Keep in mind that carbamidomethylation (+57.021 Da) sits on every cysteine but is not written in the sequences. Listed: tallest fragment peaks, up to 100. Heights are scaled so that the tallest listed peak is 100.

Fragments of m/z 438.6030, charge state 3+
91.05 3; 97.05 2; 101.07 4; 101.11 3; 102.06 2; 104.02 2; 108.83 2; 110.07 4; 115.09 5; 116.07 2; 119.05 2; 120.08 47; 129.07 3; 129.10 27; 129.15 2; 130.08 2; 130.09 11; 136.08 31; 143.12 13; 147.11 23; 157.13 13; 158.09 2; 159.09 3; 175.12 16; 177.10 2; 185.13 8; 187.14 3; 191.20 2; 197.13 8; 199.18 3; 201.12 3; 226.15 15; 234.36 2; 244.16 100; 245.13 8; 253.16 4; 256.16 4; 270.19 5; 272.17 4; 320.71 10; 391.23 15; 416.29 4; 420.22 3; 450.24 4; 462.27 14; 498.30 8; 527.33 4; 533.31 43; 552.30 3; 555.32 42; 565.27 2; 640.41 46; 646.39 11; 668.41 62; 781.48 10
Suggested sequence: LRVEGLLAAFPK - 99%
Molecular formula: C62H104N16O15 | Theoretical neutral mass: 1312.7867 Da | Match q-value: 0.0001 | Species: Phaeodactylum tricornutum | Residues the ladder does not order: L1-R2, V3-E4
Explained peaks: [(101.11, "immonium K"), (102.06, "immonium E"), (120.08, "immonium F"), (129.10, "y1-H2O+"), (130.09, "y1-NH3+"), (147.11, "y1+"), (157.13, "int LA-CO"), (185.13, "int LA"), (226.15, "y2-H2O+"), (244.16, "y2+"), (245.13, "int FP"), (253.16, "b2-NH3+"), (256.16, "int LAA"), (270.19, "b2+"), (391.23, "y3+"), (462.27, "y4+"), (498.30, "b4+"), (527.33, "a5+"), (533.31, "y5+"), (555.32, "b5+"), (640.41, "a6+"), (646.39, "y6+"), (668.41, "b6+"), (781.48, "b7+")]

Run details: Organism(s): Phaeodactylum tricornutum. The sample: material: cells. The protein sample was treated with trypsin for digestion. Spectrometer: Q Exactive Plus.